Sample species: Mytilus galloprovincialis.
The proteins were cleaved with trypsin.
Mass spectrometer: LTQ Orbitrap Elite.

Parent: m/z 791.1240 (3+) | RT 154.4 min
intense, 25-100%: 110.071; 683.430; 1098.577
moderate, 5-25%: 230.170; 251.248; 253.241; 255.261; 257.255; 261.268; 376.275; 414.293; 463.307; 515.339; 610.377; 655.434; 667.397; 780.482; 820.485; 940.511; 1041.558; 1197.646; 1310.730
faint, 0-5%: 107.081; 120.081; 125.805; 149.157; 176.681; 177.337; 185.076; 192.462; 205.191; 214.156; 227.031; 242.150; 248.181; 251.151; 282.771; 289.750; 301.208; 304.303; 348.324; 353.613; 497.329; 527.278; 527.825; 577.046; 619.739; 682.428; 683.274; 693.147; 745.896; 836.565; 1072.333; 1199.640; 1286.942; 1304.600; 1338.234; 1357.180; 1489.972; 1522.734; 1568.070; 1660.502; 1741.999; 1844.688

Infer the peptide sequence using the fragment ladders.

Converting the precursor at m/z 791.1240 (3+) to neutral mass gives 2370.350 Da.

y ions read from the C-terminal end; the starting point is water plus a proton (19.018):
y1 376.275: +357.257 = K(+229.16)
y2 463.307: +87.032 = S
y3 610.377: +147.070 = F
y4 667.397: +57.020 = G
y5 780.482: +113.085 = L/I
y6 940.511: +160.029 = C(+57.02)
y7 1041.558: +101.047 = T
y8 1098.577: +57.019 = G
y9 1197.646: +99.069 = V
y10 1310.730: +113.084 = L/I
Delta mass, final y ion to intact peptide (MH+): 1060.63 = an open gap

b-ion series, N-terminus onward, starting at 1.007 (a proton):
b1 301.208: +300.201 = A with the terminal +229.16
b2 414.293: +113.085 = L/I
b3 515.339: +101.046 = T
b5 683.430: +168.091 = a gap, perhaps A + P
b6 820.485: +137.055 = H

The complement of y 1310.730 lies 241.15 from b 820.485: a gap, perhaps L/I + Q

Sequence with mass gaps: (+229.16)-ALT[168.091 Da]H[241.15 Da]LVGTC(+57.02)LGFSK(+229.16). L is written for L/I.

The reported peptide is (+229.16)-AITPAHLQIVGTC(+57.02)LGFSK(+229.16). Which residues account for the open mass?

The gap of 168.091 is PA, calculated 168.090.
The gap of 241.15 is LQ, calculated 241.143.
Peptide mass: 2370.350 Da (calculated).

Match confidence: secure
Fragment annotation: immonium H (110.07) | immonium F (120.08) | int LQ-CO (214.16) | cleaved tag (230.17) | int LQ (242.15) | int HL (251.15) | b1+ (301.21) | y1+ (376.28) | b2+ (414.29) | y2+ (463.31) | b3-H2O+ (497.33) | b3+ (515.34) | y3+ (610.38) | a5+ (655.43) | y4+ (667.40) | b5+ (683.43) | y5+ (780.48) | b6+ (820.49) | y6+ (940.51) | y7+ (1041.56) | y8+ (1098.58) | y9+ (1197.65) | y10+ (1310.73)